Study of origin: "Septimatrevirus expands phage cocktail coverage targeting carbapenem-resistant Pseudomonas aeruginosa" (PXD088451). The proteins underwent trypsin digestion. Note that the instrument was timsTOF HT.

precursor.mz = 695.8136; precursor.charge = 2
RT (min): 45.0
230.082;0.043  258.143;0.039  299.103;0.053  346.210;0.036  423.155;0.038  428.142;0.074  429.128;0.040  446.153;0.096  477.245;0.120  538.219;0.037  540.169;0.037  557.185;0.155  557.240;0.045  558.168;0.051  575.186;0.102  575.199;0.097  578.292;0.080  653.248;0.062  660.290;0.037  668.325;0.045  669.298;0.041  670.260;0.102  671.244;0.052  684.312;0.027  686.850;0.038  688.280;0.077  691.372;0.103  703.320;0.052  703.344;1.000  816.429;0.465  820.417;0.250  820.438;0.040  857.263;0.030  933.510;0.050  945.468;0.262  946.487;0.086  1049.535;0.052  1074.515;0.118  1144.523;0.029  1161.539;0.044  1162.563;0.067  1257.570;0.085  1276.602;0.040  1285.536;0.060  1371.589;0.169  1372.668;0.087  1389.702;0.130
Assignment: DNSEELPEMAQK
Estimated probability: 99%
Mods: none; Formula: C56H91N15O24S; Explained intensity: 63%; Backbone bonds with an ion: 7 of 11; Neutral mass: 1389.613 Da
Fragment ions: y3 (346.210), y4 (477.245), y6 (703.344), y7 (816.429), y8 (945.468), y9 (1074.515), y10 (1161.539), b4 (446.153), b5 (575.199), b6 (688.280), y2-NH3 (258.143), y10-NH3 (1144.523), y11-H2O (1257.570), b3-H2O (299.103), b4-H2O (428.142), b4-NH3 (429.128), b5-H2O (557.185), b5-NH3 (558.168), b6-H2O (670.260), b6-NH3 (671.244), internal PEMAQ (557.240)
Probable second peptide in the scan: LNNDIELTNSTR, 2+, precursor 695.35. Ions: y5 (578.292), y6 (691.372), y7 (820.417), y10 (1162.563)